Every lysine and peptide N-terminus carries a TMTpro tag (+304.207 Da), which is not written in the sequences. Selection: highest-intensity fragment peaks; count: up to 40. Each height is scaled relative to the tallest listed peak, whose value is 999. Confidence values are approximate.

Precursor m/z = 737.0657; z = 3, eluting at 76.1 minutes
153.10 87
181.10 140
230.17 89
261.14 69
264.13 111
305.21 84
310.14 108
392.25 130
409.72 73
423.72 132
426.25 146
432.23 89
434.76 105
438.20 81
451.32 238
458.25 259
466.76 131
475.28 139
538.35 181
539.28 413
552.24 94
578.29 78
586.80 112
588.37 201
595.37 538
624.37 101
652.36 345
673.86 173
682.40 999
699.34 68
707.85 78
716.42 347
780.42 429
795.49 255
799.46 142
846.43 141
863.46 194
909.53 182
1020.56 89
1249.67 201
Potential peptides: {"SM(ox)LQT(-h2o)PPDQNLSGSK": "90%"}
Modified residues: oxidation on M2 and dehydration on T5 | Chemical formula: C82[13C]14H159N21[15N]4O31S | Mass error: +2.1 ppm | Explained intensity: 80% | Backbone bonds with an ion: 12 of 14 | Precursor neutral mass: 2208.175 Da | Residues the ladder does not order: P7-Q9
Fragment annotation: internal T(-h2o)P-CO (153.10), internal T(-h2o)P (181.10), cleaved tag (305.21), internal PPD (310.14), b1 (392.25), internal PPDQ (438.20), y1 (451.32), b2-CH4SO (475.28), y2 (538.35), b2 (539.28), internal PPDQN (552.24), b3-CH4SO (588.37), y3 (595.37), a3 (624.37), b3 (652.36), y10++ (673.86), y4 (682.40), b4-CH4SO (716.42), b4 (780.42), y5 (795.49), b5-CH4SO (799.46), b5-NH3 (846.43), b5 (863.46), y6 (909.53), y7-NH3 (1020.56), y9 (1249.67)

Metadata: Sample conditions: fraction: 1. The enzyme used for digestion was trypsin. Fragmented using HCD.